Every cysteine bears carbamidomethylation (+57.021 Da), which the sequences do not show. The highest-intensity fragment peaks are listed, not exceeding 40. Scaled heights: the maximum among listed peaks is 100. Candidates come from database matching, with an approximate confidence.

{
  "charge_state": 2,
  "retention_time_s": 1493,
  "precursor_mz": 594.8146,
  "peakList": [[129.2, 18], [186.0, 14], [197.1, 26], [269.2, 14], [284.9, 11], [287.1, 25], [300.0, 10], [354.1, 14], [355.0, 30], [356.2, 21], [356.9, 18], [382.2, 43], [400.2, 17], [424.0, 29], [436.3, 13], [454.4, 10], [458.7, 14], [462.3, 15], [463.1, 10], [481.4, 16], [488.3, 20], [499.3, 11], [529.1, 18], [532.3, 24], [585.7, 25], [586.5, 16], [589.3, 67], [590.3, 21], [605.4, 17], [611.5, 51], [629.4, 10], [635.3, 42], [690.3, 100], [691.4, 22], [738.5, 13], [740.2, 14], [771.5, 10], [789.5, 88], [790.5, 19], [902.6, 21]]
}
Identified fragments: y6 532.3, y7 +G 589.3, y8 +T 690.3, y9 +V 789.5, y10 +L 902.6, b3 +GGA 186.0, b4 +T 287.1, b5 +L 400.2, b6 +V 499.3, y1-H2O 129.2, b4-H2O 269.2, b5-H2O 382.2, b6-H2O 481.4, p-H2O 2+ 585.7, y7 13C 590.3, y8 13C 691.4, y9 13C 790.5
Candidate: GGATLVTGPSGSGK, 0.90
Formula: C49H85N15O19; Monoisotopic mass: 1187.6146 Da; Precursor error: +0.0 ppm; Matched intensity: 56%; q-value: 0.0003; Order taken from the database: G1-A3, P9-K14

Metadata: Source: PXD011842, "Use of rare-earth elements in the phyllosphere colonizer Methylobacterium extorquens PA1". Species of origin: Methylorubrum extorquens PA1. Sample conditions: strain: PA1; material: bacterial cells; setting: in planta (Arabidopsis thaliana phyllosphere). Enzyme: trypsin. MS/MS on Orbitrap Fusion, fragmentation by HCD. Fragments were measured at unit resolution, so match them within 0.5 m/z.